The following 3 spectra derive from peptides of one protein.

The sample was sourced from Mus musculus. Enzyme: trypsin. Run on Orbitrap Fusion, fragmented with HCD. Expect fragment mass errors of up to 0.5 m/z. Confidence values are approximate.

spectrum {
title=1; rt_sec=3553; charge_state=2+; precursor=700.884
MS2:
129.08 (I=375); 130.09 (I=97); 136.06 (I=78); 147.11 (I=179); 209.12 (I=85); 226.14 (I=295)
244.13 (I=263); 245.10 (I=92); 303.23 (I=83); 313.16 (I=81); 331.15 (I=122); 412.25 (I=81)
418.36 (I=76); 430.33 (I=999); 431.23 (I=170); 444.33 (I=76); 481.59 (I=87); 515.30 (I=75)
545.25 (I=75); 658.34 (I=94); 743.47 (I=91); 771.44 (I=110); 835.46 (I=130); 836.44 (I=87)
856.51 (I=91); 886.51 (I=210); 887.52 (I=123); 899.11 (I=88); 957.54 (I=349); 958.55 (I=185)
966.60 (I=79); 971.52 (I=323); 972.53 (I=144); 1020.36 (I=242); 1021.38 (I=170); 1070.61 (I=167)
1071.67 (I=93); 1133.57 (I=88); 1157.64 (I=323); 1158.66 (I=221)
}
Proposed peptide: DKSLADILDPSVK
Reliability: 0.99
Matched peaks:
y1-H2O+ 129.08
y1+ 147.11
b2-H2O+ 226.14
b2+ 244.13
a3+ 303.23
b3-H2O+ 313.16
b3+ 331.15
y4-H2O+ 412.25
y4+ 430.33
y4+ M+1 431.23
b4+ 444.33
b5+ 515.30
y5+ 545.25
y6+ 658.34
b7+ 743.47
y7+ 771.44
b8+ 856.51
y8+ 886.51
y8+ M+1 887.52
y9+ 957.54
y9+ M+1 958.55
b9+ 971.52
b9+ M+1 972.53
y10+ 1070.61
y10+ M+1 1071.67
y11+ 1157.64
y11+ M+1 1158.66

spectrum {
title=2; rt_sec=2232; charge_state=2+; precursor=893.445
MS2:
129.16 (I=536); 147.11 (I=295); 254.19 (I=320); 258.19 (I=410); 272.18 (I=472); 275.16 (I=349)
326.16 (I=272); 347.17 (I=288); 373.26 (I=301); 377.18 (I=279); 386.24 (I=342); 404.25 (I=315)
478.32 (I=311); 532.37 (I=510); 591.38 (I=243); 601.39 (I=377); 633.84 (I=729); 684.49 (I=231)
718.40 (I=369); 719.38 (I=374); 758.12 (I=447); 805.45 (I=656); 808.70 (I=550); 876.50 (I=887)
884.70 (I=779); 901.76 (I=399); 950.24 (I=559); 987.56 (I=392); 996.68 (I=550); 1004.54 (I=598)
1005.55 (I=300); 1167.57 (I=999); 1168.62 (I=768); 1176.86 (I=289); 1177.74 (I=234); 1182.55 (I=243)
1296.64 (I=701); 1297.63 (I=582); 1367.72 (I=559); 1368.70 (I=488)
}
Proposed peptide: LGTFAEYQASWKEQK
Reliability: 0.99
Matched peaks:
y1-H2O+ 129.16
y1+ 147.11
b3-H2O+ 254.19
b3+ 272.18
y2+ 275.16
y3+ 404.25
y4+ 532.37
a6+ 591.38
b6-H2O+ 601.39
y11++ 684.49
y5+ 718.40
y12++ 758.12
y6+ 805.45
y13++ 808.70
y7+ 876.50
precursor-H2O++ 884.70
y8+ 1004.54
y8+ M+1 1005.55
y9+ 1167.57
y9+ M+1 1168.62
y10+ 1296.64
y10+ M+1 1297.63
y11+ 1367.72
y11+ M+1 1368.70

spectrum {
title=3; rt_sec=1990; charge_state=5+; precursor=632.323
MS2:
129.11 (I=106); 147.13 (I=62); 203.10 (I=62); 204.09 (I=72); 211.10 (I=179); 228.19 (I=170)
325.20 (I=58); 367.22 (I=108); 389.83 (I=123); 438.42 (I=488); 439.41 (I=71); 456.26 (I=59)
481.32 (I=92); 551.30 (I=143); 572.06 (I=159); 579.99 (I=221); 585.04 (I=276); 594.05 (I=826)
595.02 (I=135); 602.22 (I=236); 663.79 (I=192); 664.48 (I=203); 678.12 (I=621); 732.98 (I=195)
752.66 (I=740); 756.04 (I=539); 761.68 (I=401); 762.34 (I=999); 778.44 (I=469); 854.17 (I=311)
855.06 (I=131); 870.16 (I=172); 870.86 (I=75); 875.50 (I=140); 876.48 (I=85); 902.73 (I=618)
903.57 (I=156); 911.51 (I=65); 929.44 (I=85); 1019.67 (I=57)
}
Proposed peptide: ARPPEPRPPSTPAPPVRDSCSSPPSLNYGK
Reliability: 0.99
Matched peaks:
y1-H2O+ 129.11
y1+ 147.13
y2+ 204.09
b2-NH3+ 211.10
b2+ 228.19
b3+ 325.20
y3+ 367.22
y7++ 389.83
y8++ 438.42
y4+ 481.32
b5+ 551.30
b11++ 594.05
y17+++ or b17+++ 602.22
b13++ or y13++ 678.12
b21+++ 732.98
y14++ 756.04
b22+++ 761.68
y7+ 778.44
y16++ 854.17
y25+++ 870.16
y8+ 875.50
y8+ M+1 876.48
b17++ or y17++ 902.73
y18-NH3++ or y18-H2O++ 929.44

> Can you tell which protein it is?
Protein Shroom2 (Shroom2, A2ALU4).

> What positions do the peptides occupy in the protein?
LGTFAEYQASWKEQK (908-922), ARPPEPRPPSTPAPPVRDSCSSPPSLNYGK (1144-1173), DKSLADILDPSVK (1195-1207).

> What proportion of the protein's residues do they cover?
The peptides include 58 of the 1481 residues of the protein (4%).